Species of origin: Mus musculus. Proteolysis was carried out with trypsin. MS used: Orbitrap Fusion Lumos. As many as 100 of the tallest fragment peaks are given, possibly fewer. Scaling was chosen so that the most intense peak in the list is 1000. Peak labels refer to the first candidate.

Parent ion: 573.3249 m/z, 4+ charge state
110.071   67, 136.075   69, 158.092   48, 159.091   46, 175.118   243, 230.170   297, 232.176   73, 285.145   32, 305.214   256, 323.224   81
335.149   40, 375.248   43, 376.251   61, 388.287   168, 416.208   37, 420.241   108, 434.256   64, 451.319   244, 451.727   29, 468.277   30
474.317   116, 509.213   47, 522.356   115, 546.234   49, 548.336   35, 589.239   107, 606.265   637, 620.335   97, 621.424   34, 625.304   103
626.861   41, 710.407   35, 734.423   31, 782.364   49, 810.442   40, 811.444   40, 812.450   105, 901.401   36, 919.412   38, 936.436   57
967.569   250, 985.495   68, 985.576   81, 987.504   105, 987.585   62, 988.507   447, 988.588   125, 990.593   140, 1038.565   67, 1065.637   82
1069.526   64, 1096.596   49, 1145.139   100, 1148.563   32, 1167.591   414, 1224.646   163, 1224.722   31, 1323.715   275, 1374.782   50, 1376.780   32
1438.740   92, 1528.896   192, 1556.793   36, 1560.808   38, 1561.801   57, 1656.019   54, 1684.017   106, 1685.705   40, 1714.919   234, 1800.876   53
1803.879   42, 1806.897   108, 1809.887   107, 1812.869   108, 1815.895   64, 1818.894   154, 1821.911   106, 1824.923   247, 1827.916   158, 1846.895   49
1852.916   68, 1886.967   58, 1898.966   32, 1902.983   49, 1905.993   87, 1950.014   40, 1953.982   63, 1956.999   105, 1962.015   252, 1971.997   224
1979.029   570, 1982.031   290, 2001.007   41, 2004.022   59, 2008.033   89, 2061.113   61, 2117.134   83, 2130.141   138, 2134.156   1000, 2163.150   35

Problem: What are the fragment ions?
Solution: y5 (606.265), y8 (1323.715), whole tag (305.214), b3 (967.569), y1 (175.118), y7 (1224.646), b1 (420.241), y5-NH3 (589.239), y9 (1438.740), y6 (1038.565), y1-NH3 (158.092), y4 (509.213), W immonium (159.091), b5^2 (626.861), y2 (335.149)

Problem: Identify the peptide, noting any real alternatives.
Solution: {"[+304.2071]-DK[+304.2071]DVWK[+304.2071]PSSC[+57.0215]R": "99%"}

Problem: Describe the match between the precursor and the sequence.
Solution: The calculated m/z equals 573.3253; accordingly, the error equals -0.7 ppm.